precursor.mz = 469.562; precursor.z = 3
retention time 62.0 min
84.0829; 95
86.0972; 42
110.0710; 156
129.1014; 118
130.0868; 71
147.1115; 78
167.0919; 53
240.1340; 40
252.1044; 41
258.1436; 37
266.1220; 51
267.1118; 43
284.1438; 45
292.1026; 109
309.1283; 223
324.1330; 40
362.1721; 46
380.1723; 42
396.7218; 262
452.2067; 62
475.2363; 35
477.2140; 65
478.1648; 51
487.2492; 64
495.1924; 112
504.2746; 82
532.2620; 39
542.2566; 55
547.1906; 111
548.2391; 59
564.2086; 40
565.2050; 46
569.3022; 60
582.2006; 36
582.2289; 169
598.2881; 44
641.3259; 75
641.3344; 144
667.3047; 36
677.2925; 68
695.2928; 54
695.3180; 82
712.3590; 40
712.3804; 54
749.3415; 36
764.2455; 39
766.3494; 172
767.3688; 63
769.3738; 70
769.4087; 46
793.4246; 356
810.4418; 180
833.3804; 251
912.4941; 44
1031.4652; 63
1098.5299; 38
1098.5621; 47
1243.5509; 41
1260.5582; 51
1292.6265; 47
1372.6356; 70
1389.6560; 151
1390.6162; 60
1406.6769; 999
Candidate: [Carbamidomethyl]-NHADSLAHQTQK [0.70]; else NH[Carbamidomethyl]ADSLAHQTQK [0.20]
Protein: Chaperone protein DnaK (dnaK, P55994); Protein's organism: Helicobacter pylori
Peak assignments, taking the likeliest candidate: 1406.6769 [parent], 309.1283 [b2], 766.3494 [b7], 582.2289 [b5], 110.0710 [immonium H], 641.3344 [y5], 129.1014 [y1-H2O], 495.1924 [b4], 292.1026 [b2-NH3], 695.3180 [b6], 504.2746 [y4], 147.1115 [y1], 130.0868 [y1-NH3], 677.2925 [b6-H2O], 487.2492 [y4-NH3], 1031.4652 [b9], 452.2067 [b8(2+)], 712.3804 [y6], 478.1648 [b4-NH3], 1260.5582 [b11], 1098.5621 [y10], 565.2050 [b5-NH3], 912.4941 [y8], 380.1723 [b3], 86.0972 [immonium L/I], 1243.5509 [b11-NH3], 564.2086 [b5-H2O], 324.1330 [int(HAD)], 258.1436 [y2-NH3]

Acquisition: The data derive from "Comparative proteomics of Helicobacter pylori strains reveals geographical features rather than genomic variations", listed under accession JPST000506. The sample: organism: Helicobacter pylori. Digestion: trypsin.